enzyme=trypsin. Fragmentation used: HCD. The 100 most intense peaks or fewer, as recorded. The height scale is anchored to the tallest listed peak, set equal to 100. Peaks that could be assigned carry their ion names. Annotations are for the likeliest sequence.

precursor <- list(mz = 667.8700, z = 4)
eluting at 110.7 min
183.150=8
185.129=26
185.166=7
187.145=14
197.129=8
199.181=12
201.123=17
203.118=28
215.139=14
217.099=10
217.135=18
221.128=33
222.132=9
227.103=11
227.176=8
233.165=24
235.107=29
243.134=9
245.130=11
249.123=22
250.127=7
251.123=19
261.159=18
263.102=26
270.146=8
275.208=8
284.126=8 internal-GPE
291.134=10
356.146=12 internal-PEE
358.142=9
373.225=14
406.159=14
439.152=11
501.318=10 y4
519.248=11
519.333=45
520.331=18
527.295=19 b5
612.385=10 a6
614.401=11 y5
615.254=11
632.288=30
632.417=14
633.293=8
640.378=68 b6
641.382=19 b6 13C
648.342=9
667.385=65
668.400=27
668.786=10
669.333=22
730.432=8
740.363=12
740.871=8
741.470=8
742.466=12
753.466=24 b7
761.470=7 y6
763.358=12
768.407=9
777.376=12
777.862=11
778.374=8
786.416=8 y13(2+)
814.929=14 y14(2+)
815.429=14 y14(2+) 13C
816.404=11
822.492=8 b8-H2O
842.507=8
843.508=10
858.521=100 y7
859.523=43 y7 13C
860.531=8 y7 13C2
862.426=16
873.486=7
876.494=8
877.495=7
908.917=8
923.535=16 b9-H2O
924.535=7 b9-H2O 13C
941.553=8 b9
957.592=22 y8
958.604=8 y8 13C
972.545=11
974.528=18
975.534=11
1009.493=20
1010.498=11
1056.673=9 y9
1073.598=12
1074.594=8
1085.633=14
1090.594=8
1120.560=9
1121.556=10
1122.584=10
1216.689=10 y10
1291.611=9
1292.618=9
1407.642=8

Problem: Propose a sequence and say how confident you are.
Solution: GRAELLISTVGPEEC[Carbamidomethyl]VVPFLTRPK - 99%

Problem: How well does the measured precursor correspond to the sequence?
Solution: With a calculated m/z of 667.8677, the error comes to +3.4 ppm.

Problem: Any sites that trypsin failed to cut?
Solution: n = 1; after R2.